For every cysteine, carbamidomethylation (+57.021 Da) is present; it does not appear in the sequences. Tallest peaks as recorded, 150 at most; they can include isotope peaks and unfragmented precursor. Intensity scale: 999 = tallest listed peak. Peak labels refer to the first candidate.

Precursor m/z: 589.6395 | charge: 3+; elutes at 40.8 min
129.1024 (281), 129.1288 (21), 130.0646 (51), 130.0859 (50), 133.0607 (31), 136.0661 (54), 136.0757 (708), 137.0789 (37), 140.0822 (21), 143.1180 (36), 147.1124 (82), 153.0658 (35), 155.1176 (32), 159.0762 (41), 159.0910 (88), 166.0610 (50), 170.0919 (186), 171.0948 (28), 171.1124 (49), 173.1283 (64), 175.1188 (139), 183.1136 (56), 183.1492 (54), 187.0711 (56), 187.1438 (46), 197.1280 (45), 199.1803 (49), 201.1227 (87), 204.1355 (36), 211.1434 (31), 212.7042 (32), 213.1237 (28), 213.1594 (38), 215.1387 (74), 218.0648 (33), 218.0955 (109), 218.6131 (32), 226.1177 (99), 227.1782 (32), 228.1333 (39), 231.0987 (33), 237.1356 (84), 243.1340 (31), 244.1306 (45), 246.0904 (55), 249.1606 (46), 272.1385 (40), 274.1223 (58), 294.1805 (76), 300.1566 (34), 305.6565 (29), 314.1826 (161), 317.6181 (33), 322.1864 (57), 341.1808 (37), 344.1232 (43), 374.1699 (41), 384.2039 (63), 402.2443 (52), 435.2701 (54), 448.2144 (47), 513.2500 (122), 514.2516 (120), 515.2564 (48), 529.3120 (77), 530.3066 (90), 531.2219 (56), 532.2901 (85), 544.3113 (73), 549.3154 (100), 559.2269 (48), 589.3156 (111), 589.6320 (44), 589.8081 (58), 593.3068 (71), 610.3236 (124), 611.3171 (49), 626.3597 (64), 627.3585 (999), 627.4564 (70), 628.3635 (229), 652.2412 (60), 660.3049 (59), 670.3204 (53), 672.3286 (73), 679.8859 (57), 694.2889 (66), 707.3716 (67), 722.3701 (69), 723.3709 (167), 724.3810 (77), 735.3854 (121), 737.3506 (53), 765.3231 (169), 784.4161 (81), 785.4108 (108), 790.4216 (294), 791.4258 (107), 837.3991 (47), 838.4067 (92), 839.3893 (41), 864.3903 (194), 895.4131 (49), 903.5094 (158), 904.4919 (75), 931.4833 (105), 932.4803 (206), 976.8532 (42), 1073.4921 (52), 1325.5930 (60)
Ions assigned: 136.0757 -> imm(Y); 137.0789 -> imm(Y) iso1; 175.1188 -> y1; 272.1385 -> y2-NH3; 274.1223 -> b2; 314.1826 -> y5++; 402.2443 -> y3; 530.3066 -> y4; 531.2219 -> b4; 589.6320 -> precursor+++; 610.3236 -> y5-NH3; 627.3585 -> y5; 628.3635 -> y5 iso1; 694.2889 -> b5; 765.3231 -> b6; 790.4216 -> y6; 791.4258 -> y6 iso1; 864.3903 -> b7; 903.5094 -> y7
Likeliest peptide: LCEQYAVLYPQLNR
Match confidence: 90%
Other candidates: nothing close
Modified residues: only the fixed ones; Formula: C79H123N21O23S; Calculated monoisotopic mass: 1765.8821 Da; Intensity explained: 39%; Bond coverage: 10 of 13; Taxon: Anaerostipes caccae; Residues the ladder does not order: L1-C2, E3-Q4, L12-N13

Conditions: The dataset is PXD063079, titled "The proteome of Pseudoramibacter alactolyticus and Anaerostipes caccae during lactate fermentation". Organisms in this study: Anaerostipes caccae and Pseudoramibacter alactolyticus. Sample conditions: material: cells; time: mid-exponential phase. Enzyme: trypsin. Instrument: Q Exactive, HCD.